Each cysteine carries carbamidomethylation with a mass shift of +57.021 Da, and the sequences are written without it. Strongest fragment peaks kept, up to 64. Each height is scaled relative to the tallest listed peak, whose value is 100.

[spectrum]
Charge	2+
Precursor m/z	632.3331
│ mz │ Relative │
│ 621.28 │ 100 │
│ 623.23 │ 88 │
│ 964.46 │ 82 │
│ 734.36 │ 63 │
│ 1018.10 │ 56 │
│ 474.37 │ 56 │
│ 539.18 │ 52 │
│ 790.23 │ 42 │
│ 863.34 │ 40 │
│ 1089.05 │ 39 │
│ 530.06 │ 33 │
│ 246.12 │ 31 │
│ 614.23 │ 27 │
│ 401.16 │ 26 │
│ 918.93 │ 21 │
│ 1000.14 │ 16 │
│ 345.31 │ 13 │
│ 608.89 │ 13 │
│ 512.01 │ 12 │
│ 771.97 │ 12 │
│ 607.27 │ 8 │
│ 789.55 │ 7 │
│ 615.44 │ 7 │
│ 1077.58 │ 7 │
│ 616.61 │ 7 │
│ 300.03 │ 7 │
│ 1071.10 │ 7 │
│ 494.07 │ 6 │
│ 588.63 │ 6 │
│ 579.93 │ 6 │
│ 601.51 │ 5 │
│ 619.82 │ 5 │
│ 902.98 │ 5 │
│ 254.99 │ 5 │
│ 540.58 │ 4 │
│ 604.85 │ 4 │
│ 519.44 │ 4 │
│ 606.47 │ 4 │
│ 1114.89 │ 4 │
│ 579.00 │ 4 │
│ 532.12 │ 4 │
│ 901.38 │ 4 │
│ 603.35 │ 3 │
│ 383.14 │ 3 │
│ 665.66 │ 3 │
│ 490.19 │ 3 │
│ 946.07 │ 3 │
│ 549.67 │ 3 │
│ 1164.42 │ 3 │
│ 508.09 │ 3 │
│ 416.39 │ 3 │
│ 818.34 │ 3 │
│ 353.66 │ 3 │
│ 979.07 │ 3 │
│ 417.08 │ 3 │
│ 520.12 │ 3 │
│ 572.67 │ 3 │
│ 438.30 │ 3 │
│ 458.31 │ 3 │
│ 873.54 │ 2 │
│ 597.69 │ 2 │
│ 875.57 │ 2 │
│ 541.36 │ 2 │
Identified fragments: 246.12 = y2, 300.03 = b3, 345.31 = y3, 383.14 = b4-H2O, 401.16 = b4, 474.37 = y4, 512.01 = b5-H2O, 530.06 = b5, 539.18 = y9++, 603.35 = y5-H2O, 621.28 = y5, 623.23 = p-H2O++, 734.36 = y6, 790.23 = b7, 863.34 = y7, 901.38 = b8-H2O, 964.46 = y8, 1077.58 = y9
Candidate: DALTEIFEVAR
Match confidence: near certain
Mods: none | Elemental formula: C56H90N14O19 | Theoretical neutral mass: 1262.6507 Da | Error: +0.8 ppm | Neutral mass: 1262.652 Da | Order not fixed by the main ion series: D1-A2, A10-R11

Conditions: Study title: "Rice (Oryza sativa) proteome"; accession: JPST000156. Sample organism: Oryza sativa. Conditions of this sample: material: undifferentiated cultured cells; extract: tryptic digest; fraction: SCX fraction 2. The digestion used trypsin. MS used: LTQ Orbitrap. The fragment scans are low resolution (about ±0.5 m/z).